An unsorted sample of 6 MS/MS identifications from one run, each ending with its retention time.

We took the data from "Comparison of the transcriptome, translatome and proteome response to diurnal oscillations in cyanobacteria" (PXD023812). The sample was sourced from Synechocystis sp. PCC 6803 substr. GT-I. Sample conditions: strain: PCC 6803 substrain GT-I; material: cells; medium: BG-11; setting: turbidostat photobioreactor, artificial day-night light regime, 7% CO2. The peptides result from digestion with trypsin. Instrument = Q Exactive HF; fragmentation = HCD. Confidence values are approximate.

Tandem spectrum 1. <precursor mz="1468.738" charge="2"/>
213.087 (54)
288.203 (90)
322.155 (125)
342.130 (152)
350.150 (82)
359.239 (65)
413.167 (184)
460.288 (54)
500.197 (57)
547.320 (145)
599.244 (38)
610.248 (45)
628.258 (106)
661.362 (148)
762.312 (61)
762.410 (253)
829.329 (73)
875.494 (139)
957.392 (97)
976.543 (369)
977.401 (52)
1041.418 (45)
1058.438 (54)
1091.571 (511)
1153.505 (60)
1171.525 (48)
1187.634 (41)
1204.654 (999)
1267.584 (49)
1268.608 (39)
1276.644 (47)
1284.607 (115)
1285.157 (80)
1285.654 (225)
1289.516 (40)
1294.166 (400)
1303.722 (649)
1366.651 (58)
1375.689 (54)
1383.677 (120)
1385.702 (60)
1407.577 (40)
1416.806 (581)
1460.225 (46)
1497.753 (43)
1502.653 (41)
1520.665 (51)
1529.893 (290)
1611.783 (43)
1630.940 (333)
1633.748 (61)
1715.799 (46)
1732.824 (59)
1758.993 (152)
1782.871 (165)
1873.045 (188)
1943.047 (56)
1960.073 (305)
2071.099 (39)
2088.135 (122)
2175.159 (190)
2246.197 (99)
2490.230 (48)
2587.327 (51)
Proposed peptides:
1. WYPDEASQSNQTLLVLDTLTNSTALR [confident]
Annotation: y2 (288.203) | y3 (359.239) | y4 (460.288) | y5 (547.320) | y6 (661.362) | y7 (762.410) | y8 (875.494) | y9 (976.543) | y10 (1091.571) | y11 (1204.654) | y12 (1303.722) | y13 (1416.806) | y14 (1529.893) | y15 (1630.940) | y16 (1758.993) | y17 (1873.045) | y18 (1960.073) | y19 (2088.135) | y20 (2175.159) | y21 (2246.197) | y24 (2587.327) | y24++ (1294.166) | y25++ (1375.689) | b2 (350.150) | b6 (762.312) | b8 (977.401) | b12 (1407.577) | b13 (1520.665) | b14 (1633.748) | b15 (1732.824) | y11-NH3 (1187.634) | y18-NH3 (1943.047) | y19-NH3 (2071.099) | y24-H2O++ (1285.157) | y24-NH3++ (1285.654) | b11-NH3 (1289.516) | b13-H2O (1502.653) | b15-NH3 (1715.799) | a2 (322.155) | p-NH3++ (1460.225) | int(PD) (213.087) | int(PDE) (342.130) | int(PDEA) (413.167) | int(PDEAS) (500.197) | int(PDEASQ) (628.258)
RT (min): 68.2

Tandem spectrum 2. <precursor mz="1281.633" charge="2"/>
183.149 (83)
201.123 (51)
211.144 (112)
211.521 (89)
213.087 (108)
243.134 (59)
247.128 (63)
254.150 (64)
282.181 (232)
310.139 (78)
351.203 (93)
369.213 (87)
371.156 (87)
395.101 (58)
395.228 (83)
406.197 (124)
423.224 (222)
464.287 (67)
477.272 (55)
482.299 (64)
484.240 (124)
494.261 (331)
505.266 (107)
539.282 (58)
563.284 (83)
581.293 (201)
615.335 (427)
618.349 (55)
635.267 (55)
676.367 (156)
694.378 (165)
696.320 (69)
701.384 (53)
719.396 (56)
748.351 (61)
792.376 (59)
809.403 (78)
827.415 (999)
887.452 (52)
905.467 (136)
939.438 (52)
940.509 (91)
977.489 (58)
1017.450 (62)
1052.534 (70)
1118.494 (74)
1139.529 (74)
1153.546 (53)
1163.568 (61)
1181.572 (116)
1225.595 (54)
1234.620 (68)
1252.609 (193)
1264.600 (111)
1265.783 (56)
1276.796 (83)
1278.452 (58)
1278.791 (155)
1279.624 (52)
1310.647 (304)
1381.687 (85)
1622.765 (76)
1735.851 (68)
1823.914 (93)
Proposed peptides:
1. LEYVLTGEFEAPSDAIPDPLASLD [confident]
Annotation: y2 (247.128) | y6 (615.335) | y8 (827.415) | y13 (1310.647) | y14 (1381.687) | b2 (243.134) | b3 (406.197) | b4 (505.266) | b5 (618.349) | b6 (719.396) | b8 (905.467) | b9 (1052.534) | b10 (1181.572) | b11 (1252.609) | b15 (1622.765) | b16 (1735.851) | y8-H2O (809.403) | b6-H2O (701.384) | b8-H2O (887.452) | b10-H2O (1163.568) | a4 (477.272) | int(IP-CO) (183.149) | int(SL) (201.123) | int(IP) (211.144) | int(PD) (213.087) | int(AIP) (282.181) | int(PDP) (310.139) | int(PLAS) (369.213) | int(APSD) (371.156) | int(IPDP) (423.224) | int(PLASL) (482.299) | int(PSDAI) (484.240) | int(PDPLA) (494.261) | int(PSDAIP) (581.293)
RT (min): 79.8

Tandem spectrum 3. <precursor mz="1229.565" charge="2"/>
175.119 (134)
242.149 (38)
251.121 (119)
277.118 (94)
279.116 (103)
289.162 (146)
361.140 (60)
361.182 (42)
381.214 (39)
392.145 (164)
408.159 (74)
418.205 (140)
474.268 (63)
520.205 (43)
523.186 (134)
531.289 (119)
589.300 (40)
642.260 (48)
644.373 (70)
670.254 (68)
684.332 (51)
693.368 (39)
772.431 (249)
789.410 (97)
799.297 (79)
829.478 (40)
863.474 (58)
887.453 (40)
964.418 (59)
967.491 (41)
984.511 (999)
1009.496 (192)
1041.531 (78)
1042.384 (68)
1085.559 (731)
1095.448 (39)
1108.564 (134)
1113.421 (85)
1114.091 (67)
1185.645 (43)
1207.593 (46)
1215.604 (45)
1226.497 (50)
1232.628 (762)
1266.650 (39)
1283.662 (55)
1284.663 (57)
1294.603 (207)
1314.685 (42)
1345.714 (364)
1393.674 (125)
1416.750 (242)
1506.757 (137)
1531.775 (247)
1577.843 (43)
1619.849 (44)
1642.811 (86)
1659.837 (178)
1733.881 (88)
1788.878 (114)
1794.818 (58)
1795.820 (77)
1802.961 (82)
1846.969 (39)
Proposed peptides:
1. MFEDFEQDALFTPDQLLENR [confident]
Annotation: y1 (175.119) | y2 (289.162) | y3 (418.205) | y4 (531.289) | y5 (644.373) | y6 (772.431) | y7 (887.453) | y8 (984.511) | y9 (1085.559) | y10 (1232.628) | y11 (1345.714) | y12 (1416.750) | y13 (1531.775) | y14 (1659.837) | y15 (1788.878) | b2 (279.116) | b3 (408.159) | b4 (523.186) | b5 (670.254) | b6 (799.297) | b8 (1042.384) | b9 (1113.421) | b10 (1226.497) | y8-NH3 (967.491) | y10-NH3 (1215.604) | y14-NH3 (1642.811) | a2 (251.121) | a5 (642.260) | int(QL) (242.149) | int(FE) (277.118) | int(FED) (392.145) | int(DFEQ) (520.205)
RT (min): 67.8

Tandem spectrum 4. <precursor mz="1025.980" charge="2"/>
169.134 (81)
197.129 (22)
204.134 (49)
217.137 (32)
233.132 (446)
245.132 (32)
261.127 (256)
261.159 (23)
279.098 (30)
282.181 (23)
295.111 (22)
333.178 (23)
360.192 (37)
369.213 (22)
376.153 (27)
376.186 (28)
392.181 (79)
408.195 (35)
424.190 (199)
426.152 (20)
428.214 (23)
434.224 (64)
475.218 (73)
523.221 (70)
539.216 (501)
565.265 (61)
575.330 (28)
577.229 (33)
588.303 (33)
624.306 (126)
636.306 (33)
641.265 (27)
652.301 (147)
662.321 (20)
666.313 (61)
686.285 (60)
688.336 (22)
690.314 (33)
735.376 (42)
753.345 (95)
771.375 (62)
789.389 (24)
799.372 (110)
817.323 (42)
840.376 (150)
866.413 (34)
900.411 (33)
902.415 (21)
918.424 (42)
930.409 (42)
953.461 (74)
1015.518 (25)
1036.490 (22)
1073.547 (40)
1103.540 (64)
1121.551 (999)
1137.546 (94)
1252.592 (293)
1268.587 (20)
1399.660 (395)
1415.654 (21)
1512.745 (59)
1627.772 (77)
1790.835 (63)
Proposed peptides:
1. M(+15.99)IYDIFMPALSSTMTEGK [confident]
Annotation: y2 (204.134) | y3 (333.178) | y4 (434.224) | y5 (565.265) | y6 (666.313) | y7 (753.345) | y8 (840.376) | y9 (953.461) | y11 (1121.551) | y12 (1252.592) | y13 (1399.660) | y14 (1512.745) | y15 (1627.772) | y16 (1790.835) | b2 (261.127) | b3 (424.190) | b4 (539.216) | b5 (652.301) | b6 (799.372) | b7 (930.409) | y11-H2O (1103.540) | b2-CH4SO (197.129) | b3-CH4SO (360.192) | b4-CH4SO (475.218) | b5-CH4SO (588.303) | b6-CH4SO (735.376) | b7-CH4SO (866.413) | a2 (233.132) | a5 (624.306) | a6 (771.375) | a7 (902.415) | int(IF) (261.159) | int(YD) (279.098) | int(PAL) (282.181) | int(PALS) (369.213) | int(DIF) (376.186) | int(IYD) (392.181)
RT (min): 63.8

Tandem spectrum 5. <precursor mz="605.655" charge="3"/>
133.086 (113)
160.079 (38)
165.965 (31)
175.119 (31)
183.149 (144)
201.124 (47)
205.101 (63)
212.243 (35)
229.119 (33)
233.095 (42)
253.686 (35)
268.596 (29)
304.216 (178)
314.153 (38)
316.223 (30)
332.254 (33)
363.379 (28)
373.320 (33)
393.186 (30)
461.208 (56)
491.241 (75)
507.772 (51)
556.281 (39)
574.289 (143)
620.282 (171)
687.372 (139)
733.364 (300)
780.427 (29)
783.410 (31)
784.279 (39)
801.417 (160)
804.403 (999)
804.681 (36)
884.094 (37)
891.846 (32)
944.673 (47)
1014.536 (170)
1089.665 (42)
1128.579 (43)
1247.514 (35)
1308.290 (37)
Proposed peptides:
1. MTVELINPIAIEQGMR [confident]
Annotation: y1 (175.119) | y4 (491.241) | y5 (620.282) | y6 (733.364) | y7 (804.403) | y9 (1014.536) | y9++ (507.772) | y10 (1128.579) | b2 (233.095) | b4 (461.208) | b5 (574.289) | b6 (687.372) | b7 (801.417) | b3-H2O (314.153) | b5-H2O (556.281) | b7-H2O (783.410) | a2 (205.101) | int(TV) (201.124) | int(VE) (229.119)
RT (min): 60.8

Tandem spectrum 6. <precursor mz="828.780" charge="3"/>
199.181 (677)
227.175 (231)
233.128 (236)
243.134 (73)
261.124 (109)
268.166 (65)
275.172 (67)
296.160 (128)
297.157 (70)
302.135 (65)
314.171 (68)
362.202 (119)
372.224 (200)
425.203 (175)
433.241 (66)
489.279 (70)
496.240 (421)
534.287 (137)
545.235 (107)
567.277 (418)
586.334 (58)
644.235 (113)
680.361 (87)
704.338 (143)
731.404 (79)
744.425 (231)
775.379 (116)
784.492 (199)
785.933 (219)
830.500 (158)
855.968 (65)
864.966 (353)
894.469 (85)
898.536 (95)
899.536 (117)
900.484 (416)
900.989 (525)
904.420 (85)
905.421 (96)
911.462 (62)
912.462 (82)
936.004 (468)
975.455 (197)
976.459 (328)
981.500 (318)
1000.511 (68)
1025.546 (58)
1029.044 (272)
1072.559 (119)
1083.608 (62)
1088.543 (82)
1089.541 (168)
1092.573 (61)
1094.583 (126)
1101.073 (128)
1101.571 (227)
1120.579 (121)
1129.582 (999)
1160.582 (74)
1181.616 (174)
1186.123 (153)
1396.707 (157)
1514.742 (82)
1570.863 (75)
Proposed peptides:
1. ILGGSWAAGTPSRFPELPITASQK [confident]
Annotation: y2 (275.172) | y3 (362.202) | y4 (433.241) | y5 (534.287) | y7 (744.425) | y10 (1083.608) | y14 (1570.863) | y14++ (785.933) | y16++ (864.966) | y17++ (900.484) | y18++ (936.004) | y19++ (1029.044) | y20++ (1072.559) | y21++ (1101.073) | y22++ (1129.582) | y23++ (1186.123) | b2 (227.175) | y16-H2O++ (855.968) | y22-H2O++ (1120.579) | a2 (199.181) | int(EL) (243.134) | y17++ 13C (900.989) | y21++ 13C (1101.571)
RT (min): 51.4